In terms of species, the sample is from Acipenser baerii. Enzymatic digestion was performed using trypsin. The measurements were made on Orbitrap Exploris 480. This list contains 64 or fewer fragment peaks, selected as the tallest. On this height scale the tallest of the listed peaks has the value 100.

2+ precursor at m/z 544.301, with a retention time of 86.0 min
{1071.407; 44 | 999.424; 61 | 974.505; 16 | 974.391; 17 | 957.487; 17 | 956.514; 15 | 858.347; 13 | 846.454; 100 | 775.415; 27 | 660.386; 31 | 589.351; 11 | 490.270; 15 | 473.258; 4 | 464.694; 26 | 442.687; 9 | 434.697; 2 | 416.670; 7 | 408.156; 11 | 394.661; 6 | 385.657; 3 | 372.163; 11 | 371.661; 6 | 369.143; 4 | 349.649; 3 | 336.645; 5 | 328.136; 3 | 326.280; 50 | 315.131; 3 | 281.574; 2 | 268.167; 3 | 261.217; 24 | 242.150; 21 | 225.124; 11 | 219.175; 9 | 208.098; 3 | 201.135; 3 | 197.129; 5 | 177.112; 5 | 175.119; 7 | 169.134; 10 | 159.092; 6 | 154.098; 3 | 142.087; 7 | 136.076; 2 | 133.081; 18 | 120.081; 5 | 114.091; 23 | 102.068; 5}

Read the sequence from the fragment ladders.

The precursor sits at m/z 544.301 with charge 2+, so the neutral mass is 1086.587 Da.

y series (read from the C-terminus; start 19.018, water plus a proton):
y1 175.119: +156.101 = R
y ion 589.351: +414.232 = residues not identified by this step
y ion 660.386: +71.035 = A
y ion 775.415: +115.029 = D
y ion 846.454: +71.039 = A
y ion 974.505: +128.051 = Q
MH+ - last y ion: 113.09 = L/I

These steps get as far as LQADA(414.232 Da)R, leaving the gaps open. L = Leu or Ile.

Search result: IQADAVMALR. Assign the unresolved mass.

VMAL weighs 414.230, for the gap of 414.232.
The whole peptide comes to 1086.586 Da, against 1086.587 measured.

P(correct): 99%
Fragment ions:
175.119 y1
589.351 y5
660.386 y6
775.415 y7
846.454 y8
974.505 y9
242.150 b2
473.258 y4-NH3
957.487 y9-NH3
225.124 b2-NH3
315.131 int QAD